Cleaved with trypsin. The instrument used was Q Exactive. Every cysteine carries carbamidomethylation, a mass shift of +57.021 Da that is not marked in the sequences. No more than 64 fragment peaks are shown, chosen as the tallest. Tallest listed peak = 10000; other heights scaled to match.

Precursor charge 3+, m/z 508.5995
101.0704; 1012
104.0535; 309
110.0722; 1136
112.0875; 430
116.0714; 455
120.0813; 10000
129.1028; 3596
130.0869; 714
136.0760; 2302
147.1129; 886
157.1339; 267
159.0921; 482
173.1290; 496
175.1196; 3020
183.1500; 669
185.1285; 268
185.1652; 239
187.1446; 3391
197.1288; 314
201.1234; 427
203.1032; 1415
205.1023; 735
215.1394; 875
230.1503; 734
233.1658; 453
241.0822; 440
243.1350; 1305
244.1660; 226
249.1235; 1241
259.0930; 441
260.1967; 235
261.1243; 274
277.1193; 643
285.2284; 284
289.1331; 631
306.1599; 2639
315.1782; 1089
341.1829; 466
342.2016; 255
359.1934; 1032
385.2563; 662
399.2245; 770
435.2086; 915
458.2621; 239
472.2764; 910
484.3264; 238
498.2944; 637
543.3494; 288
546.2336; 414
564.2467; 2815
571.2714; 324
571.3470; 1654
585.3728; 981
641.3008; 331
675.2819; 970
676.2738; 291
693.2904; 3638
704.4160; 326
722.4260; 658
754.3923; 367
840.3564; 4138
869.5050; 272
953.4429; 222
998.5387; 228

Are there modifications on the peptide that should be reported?
None to report.

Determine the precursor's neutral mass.
Using (m/z − 1.00728) × 3, the mass is 1522.777 Da.

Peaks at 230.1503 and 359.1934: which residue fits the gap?
It works out to 129.0431, which fits glutamate (E) (residue mass 129.0426).

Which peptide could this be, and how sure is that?
TKELVIFEEEMR [secure, 99%]

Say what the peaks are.
Imm-M (104.0535), Imm-R-17 (112.0875), Imm-F (120.0813), y1 (175.1196), EL-28 internal (215.1394), b2 (230.1503), EE-18 internal (241.0822), EL internal (243.1350), FE-28 internal (249.1235), EE internal (259.0930), FE internal (277.1193), y2-17 (289.1331), y2 (306.1599), b3-18 (341.1829), ELV internal (342.2016), b3 (359.1934), b4 (472.2764), a5 (543.3494), y4-18 (546.2336), y4 (564.2467), b5 (571.3470), y5-18 (675.2819), y5 (693.2904), y6 (840.3564), y7 (953.4429)

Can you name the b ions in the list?
b2, b3, b4 and b5.

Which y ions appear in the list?
y1, y2, y4, y5, y6 and y7.